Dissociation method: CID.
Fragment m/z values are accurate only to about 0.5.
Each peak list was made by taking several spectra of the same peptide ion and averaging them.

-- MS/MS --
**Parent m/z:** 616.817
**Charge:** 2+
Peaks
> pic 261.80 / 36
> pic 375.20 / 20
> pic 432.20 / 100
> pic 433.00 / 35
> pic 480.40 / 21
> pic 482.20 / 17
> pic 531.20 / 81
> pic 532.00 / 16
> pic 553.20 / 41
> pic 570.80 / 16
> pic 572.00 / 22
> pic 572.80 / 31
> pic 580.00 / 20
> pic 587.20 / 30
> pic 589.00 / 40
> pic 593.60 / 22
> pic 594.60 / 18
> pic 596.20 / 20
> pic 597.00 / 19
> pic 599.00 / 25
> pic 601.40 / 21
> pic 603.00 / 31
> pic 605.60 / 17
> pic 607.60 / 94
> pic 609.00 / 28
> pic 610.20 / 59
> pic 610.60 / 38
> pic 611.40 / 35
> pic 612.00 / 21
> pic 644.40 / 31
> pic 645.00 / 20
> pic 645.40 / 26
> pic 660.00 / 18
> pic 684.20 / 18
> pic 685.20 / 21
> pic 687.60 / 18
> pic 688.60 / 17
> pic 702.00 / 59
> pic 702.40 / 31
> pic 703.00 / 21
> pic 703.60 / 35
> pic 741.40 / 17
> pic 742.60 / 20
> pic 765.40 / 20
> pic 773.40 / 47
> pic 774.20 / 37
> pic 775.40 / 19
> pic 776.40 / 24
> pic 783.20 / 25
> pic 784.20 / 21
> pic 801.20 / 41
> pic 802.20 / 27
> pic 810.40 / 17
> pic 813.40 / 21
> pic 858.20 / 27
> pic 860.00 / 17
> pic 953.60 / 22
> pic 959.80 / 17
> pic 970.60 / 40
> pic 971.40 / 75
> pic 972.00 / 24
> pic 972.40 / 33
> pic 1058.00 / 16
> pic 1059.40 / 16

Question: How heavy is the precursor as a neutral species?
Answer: It comes to 1231.619 Da, via (m/z − 1.00728) × 2.

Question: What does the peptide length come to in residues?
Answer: Residues: 11.

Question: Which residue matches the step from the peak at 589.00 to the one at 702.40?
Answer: The interval measures 113.40 and matches leucine or isoleucine (L/I), residue mass 113.08.

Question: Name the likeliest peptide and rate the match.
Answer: SADWEIVGISR
Est. probability: 99%
Competing matches: none found

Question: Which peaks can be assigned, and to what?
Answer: 375.20 y3, 432.20 y4, 480.40 y8 2+, 531.20 y5, 589.00 b5, 607.60 precursor-H2O 2+, 644.40 y6, 684.20 b6-H2O, 702.40 b6, 773.40 y7, 783.20 b7-H2O, 801.20 b7, 802.20 b7 isotope, 858.20 b8, 971.40 b9

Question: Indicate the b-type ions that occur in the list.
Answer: b5, b6, b7, b8 and b9.

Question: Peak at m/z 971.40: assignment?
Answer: Assignment for m/z 971.40: b9, i.e. the first 9 residues (SADWEIVGI), charge 1+.